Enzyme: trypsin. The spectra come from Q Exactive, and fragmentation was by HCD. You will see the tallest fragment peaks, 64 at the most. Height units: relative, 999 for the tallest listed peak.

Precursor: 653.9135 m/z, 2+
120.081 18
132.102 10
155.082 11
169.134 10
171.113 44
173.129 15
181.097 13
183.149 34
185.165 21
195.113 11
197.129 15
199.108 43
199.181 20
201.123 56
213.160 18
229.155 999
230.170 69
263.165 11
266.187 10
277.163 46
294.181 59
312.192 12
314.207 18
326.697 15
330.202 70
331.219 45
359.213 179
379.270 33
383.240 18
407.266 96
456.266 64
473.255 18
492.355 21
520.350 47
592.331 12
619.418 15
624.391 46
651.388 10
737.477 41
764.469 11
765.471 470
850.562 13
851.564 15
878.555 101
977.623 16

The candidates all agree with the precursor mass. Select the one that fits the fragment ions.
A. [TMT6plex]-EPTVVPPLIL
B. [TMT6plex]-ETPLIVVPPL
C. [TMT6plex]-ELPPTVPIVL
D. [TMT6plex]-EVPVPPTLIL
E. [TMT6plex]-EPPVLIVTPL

Final answer: E, [TMT6plex]-EPPVLIVTPL. Matched ions (b and y): 4 for A, 3 for B, 2 for C, 2 for D and 9 for E.

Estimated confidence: 99%
Fragment annotation: y1+ at 132.102, int(PV-CO) at 169.134, int(TP-CO) at 171.113, int(VT-CO) at 173.129, int(TP-H2O) at 181.097, int(VL-CO) at 185.165, int(PP) at 195.113, int(PV) at 197.129, int(TP) at 199.108, int(VT) at 201.123, int(VL) at 213.160, y2+ at 229.155, whole tag at 230.170, int(PPV) at 294.181, y3-H2O+ at 312.192, int(IVT) at 314.207, y3+ at 330.202, a1+ at 331.219, b1+ at 359.213, int(PPVL) at 407.266, b2+ at 456.266, int(PPVLI) at 520.350, int(PPVLIV) at 619.418, a5+ at 737.477, b5+ at 765.471, a6+ at 850.562, y8+ at 851.564, b6+ at 878.555, b7+ at 977.623